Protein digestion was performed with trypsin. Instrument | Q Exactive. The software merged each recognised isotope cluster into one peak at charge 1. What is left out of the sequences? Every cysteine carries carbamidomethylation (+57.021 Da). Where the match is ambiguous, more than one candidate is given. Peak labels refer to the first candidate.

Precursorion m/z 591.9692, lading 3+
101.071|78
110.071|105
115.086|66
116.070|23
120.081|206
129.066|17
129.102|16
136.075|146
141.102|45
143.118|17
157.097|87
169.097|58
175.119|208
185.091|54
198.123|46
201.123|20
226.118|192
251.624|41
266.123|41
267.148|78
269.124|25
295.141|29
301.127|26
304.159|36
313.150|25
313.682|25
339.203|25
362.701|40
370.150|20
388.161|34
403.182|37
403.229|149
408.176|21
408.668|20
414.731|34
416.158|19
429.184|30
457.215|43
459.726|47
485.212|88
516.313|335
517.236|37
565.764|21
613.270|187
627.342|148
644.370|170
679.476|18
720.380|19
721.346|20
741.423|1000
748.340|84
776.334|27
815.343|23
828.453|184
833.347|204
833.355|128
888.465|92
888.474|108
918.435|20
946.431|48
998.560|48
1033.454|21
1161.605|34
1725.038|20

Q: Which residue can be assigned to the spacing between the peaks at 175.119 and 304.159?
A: Spacing 129.040 -> glutamate (E), residue mass 129.043.

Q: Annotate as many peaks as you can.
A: 175.119 (y1 +R), 304.159 (y2 +E), 403.229 (y3 +V), 516.313 (y4 +L), 644.370 (y5 +Q), 741.423 (y6 +P), 828.453 (y7 +S), 414.731 (y7++), 998.560 (y9 +GI), 185.091 (b2 +PS), 485.212 (b4 +YH), 613.270 (b5 +Q), 776.334 (b6 +Y), 833.355 (b7 +G), 946.431 (b8 +I), 517.236 (b9++ +S), 565.764 (b10++ +P), 627.342 (y5-NH3), 313.682 (y5-H2O++), 362.701 (y6-NH3++), 815.343 (b7-H2O), 408.176 (b7-H2O++), 408.668 (b7-NH3++), 157.097 (a2), 457.215 (a4), 748.340 (a6), 198.123 (int(PQ-CO)), 201.123 (int(IS)), 226.118 (int(PQ)), 266.123 (int(HQ)), 295.141 (int(SPQ-H2O)), 301.127 (int(YH)), 313.150 (int(SPQ)), 339.203 (int(PQL)), 370.150 (int(SYH-H2O)), 388.161 (int(SYH)), 429.184 (int(YHQ)), 101.071 (imm. Q), 110.071 (imm. H), 136.075 (imm. Y)

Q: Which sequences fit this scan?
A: PSYHQYGISPQLVER, very high

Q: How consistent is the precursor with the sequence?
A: The expected m/z is 591.9688, making the error +0.7 ppm.

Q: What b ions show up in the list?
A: b2, b4, b5, b6, b7, b8, b9 and b10.